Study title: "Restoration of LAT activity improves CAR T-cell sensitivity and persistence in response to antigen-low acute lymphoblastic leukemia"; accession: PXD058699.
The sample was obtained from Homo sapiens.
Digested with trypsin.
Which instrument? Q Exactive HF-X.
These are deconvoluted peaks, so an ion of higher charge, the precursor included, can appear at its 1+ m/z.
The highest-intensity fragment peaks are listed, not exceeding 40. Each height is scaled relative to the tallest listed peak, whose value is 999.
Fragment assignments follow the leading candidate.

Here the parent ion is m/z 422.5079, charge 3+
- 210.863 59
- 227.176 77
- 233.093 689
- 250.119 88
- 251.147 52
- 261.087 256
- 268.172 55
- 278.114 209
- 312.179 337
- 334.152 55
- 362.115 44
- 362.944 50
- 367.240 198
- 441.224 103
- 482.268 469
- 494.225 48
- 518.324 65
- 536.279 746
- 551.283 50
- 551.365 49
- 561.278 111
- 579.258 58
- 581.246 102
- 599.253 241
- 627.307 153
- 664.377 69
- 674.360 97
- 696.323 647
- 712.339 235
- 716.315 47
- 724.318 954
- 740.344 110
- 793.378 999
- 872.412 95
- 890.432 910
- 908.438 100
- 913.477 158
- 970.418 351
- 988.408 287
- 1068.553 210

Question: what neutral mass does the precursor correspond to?
M = (m/z − 1.00728) × 3 = 1264.502 Da.

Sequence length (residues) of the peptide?
The peptide has 9 residues.

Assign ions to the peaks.
y2 +HR 312.179; y3 +E 441.224; y4 +W 627.307; y7 +PPS(ph) 988.408; b2 +YN 278.114; y5-H3PO4 696.323; y6-H3PO4 793.378; y7-H3PO4 890.432; b2-NH3 261.087; a2 250.119; int PPS(ph) 362.115

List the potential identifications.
{"YNPPS(ph)WEHR": "99%"}

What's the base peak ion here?
Ion y6-H3PO4 is the peak at m/z 793.378: the last 6 residues (PSWEHR), charge 1+ after loss of phosphoric acid.

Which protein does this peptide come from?
Myotubularin-related protein 5 (SBF1, O95248), residues 1074 to 1082.